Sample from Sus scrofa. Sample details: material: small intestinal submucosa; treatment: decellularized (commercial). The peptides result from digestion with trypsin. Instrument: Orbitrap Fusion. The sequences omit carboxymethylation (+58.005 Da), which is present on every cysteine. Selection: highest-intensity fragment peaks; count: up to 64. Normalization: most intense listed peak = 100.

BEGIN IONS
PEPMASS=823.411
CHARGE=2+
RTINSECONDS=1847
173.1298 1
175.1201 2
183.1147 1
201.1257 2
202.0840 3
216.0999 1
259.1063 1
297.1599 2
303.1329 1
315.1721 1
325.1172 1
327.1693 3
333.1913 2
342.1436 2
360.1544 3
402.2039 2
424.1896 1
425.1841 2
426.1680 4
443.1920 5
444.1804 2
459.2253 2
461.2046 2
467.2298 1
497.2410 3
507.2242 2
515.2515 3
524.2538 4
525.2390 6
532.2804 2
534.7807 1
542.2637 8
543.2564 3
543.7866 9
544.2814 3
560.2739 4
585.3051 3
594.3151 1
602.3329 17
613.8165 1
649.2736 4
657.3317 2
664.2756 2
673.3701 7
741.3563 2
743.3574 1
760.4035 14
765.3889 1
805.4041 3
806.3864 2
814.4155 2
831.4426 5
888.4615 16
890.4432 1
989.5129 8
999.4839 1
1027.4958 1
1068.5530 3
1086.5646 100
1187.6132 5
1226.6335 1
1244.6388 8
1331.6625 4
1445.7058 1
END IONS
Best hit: VTNSGTPTGASAPATSAR (near certain, 99%)
Modifications: none; Monoisotopic mass: 1644.8067 Da; Cleavages seen: 13 of 17; Observed mass: 1644.807 Da; Residues the ladder does not order: V1-T2, P13-T15, S16-A17
Assignments:
m/z 173.1298: a2
m/z 175.1201: y1
m/z 183.1147: b2-H2O
m/z 201.1257: b2
m/z 202.0840: internal NS
m/z 216.0999: internal TN
m/z 259.1063: internal NSG
m/z 297.1599: b3-H2O
m/z 303.1329: internal TNS
m/z 315.1721: b3
m/z 327.1693: internal PTGA
m/z 333.1913: y3
m/z 360.1544: internal TNSG
m/z 402.2039: b4
m/z 459.2253: b5
m/z 532.2804: a6
m/z 534.7807: y12-H2O++
m/z 542.2637: b6-H2O
m/z 543.7866: y12++
m/z 560.2739: b6
m/z 585.3051: y6-NH3
m/z 594.3151: y13++
m/z 602.3329: y6
m/z 613.8165: y14-H2O++
m/z 657.3317: b7
m/z 673.3701: y7
m/z 741.3563: b8-NH3
m/z 760.4035: y8
m/z 814.4155: p-H2O++
m/z 831.4426: y9
m/z 888.4615: y10
m/z 989.5129: y11
m/z 1068.5530: y12-H2O
m/z 1086.5646: y12
m/z 1187.6132: y13
m/z 1226.6335: y14-H2O
m/z 1244.6388: y14
m/z 1331.6625: y15
m/z 1445.7058: y16